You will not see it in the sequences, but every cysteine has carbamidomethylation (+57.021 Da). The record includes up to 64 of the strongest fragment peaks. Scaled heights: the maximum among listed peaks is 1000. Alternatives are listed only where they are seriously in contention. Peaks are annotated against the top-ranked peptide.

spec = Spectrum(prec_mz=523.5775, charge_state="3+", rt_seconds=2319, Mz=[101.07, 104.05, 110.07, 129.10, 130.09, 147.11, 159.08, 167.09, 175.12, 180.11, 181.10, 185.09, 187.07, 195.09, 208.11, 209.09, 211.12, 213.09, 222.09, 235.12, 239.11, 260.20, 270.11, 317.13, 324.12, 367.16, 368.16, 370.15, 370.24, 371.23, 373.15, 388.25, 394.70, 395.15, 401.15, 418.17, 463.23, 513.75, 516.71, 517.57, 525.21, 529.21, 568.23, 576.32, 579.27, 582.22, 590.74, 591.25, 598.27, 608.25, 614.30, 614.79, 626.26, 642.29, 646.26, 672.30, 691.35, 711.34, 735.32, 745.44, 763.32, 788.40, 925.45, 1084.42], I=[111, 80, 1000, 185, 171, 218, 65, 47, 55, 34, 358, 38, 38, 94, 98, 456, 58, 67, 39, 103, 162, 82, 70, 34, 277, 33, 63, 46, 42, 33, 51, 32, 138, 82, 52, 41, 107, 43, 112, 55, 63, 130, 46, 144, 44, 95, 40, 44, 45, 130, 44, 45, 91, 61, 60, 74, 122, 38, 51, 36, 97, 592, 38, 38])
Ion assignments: 147.11 y1 +K | 260.20 y2 +I | 388.25 y3 +Q | 576.32 y5 +GM | 691.35 y6 +D | 788.40 y7 +P | 394.70 y7++ | 925.45 y8 +H | 463.23 y8++ | 513.75 y9++ +T | 579.27 y10++ +M | 614.79 y11++ +A | 672.30 y12++ +D | 591.25 b11++ | 129.10 y1-H2O | 130.09 y1-NH3 | 370.24 y3-H2O | 371.23 y3-NH3 | 208.11 b2-H2O | 209.09 b2-NH3 | 324.12 b3-NH3 | 395.15 b4-NH3 | 525.21 b5-H2O | 626.26 b6-H2O | 763.32 b7-H2O | 516.71 b10-H2O++ | 646.26 b12-H2O++ | 101.07 a1 | 517.57 parent-H2O+++ | 159.08 DA-CO internal | 185.09 PD-CO internal | 187.07 DA internal | 211.12 TH-CO internal | 213.09 PD internal | 235.12 HP internal | 239.11 TH internal | 270.11 PDG internal | 317.13 GMQ internal | 370.15 MTH internal | 401.15 PDGM internal | 529.21 PDGMQ internal | 642.29 PDGMQI internal | 104.05 immonium M | 110.07 immonium H
Ranked matches:
#1 QPDAMTHPDGMQIK: 0.99
PTMs: none
Calculated mass: 1567.7123 Da
Error: -1.0 ppm
Cleavages seen: 11 of 13
Measured neutral mass: 1567.711 Da
Residues the ladder does not order: Q1-P2, G10-M11

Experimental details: Digestion: trypsin. The mass spectrometer used was Q Exactive HF, with HCD as the fragmentation method.